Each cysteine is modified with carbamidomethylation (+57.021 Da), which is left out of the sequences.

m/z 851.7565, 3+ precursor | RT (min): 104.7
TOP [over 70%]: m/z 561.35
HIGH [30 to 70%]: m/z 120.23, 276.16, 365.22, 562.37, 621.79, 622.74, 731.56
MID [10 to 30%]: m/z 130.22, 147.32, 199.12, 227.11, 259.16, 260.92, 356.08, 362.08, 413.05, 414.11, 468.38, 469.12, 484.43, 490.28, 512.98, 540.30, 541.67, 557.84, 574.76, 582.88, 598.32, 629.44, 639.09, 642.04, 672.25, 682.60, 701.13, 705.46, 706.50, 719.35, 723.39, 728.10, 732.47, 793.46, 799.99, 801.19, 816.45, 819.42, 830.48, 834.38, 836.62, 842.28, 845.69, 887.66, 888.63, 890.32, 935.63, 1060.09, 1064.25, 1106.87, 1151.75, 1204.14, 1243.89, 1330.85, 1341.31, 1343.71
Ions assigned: 147.32 -> y1, 365.22 -> y3, 561.35 -> y5, 731.56 -> y7, 830.48 -> y8, 887.66 -> y9, 621.79 -> y12 2+, 1343.71 -> y13, 723.39 -> b7, 836.62 -> b8, 935.63 -> b9, 834.38 -> b15 2+, 1204.14 -> b23 2+, 130.22 -> y1-NH3, 801.19 -> y15-H2O 2+, 819.42 -> b8-NH3, 120.23 -> imm F, 562.37 -> y5 iso1, 732.47 -> y7 iso1
Best hit: N[+0.9840]GSQSTFIVFQTPEEGVGIPVSMK
P(correct): 0.65
Could also be: NGSQ[+0.9840]STFIVFQTPEEGVGIPVSMK, 0.20
Observed mass: 2552.248 Da

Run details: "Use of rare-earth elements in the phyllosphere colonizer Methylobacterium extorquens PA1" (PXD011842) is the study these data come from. The sample was sourced from Methylorubrum extorquens PA1. The protease here was trypsin. Peptides were fragmented with HCD and the spectra were recorded on Orbitrap Fusion. Fragment masses are of low resolution, good to about 0.5 m/z.